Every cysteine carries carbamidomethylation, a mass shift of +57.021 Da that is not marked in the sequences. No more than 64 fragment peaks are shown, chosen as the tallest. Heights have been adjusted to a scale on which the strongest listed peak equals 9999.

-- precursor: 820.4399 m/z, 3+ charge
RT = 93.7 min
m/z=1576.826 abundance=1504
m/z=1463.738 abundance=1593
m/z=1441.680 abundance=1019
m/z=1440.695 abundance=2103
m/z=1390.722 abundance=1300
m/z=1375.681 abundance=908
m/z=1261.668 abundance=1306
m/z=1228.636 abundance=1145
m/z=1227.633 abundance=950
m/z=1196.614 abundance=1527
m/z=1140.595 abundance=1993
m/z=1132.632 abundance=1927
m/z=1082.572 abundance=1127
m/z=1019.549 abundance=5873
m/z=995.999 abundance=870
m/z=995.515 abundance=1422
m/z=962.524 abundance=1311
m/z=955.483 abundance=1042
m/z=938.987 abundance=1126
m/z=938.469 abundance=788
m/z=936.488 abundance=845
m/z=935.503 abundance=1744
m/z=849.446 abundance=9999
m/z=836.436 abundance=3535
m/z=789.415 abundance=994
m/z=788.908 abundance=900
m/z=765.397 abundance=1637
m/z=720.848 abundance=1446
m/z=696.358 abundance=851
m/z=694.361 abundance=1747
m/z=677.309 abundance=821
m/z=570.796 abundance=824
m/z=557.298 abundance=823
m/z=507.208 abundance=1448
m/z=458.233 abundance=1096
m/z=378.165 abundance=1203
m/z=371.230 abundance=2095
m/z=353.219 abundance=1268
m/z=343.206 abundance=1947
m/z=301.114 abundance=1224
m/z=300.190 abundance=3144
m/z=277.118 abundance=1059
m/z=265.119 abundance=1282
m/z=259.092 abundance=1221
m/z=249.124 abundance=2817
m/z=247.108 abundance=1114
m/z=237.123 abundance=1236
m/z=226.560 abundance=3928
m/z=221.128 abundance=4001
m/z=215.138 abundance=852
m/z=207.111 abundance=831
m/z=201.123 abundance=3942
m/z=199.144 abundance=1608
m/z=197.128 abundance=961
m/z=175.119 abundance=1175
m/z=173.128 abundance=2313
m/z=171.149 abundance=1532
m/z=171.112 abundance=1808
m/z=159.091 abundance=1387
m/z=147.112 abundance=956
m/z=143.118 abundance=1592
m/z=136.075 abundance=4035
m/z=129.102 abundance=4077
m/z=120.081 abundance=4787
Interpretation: SLVAVNGEILN(-17.03)GINFVAAHVDAPR, favoured, 70%
Peak annotations:
ion	m/z
immonium F	120.081
a2	173.128
y1	175.119
b2	201.123
b3	300.190
internal NGE	301.114
y3	343.206
b4-H2O	353.219
b4	371.230
y4	458.233
y5	557.298
y6	694.361
y7	765.397
y15^2	788.908
y15^2 M+1	789.415
y8	836.436
y9	935.503
y19^2	995.515
y10	1082.572
y11	1196.614
y14	1463.738
y15	1576.826

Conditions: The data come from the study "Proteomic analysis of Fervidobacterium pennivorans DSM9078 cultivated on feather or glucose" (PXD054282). The sample was sourced from Fervidobacterium pennivorans DSM 9078. The sample: strain: DSM 9078; genome: CP003260. The digestion used trypsin. Note that the instrument was Orbitrap Exploris 480.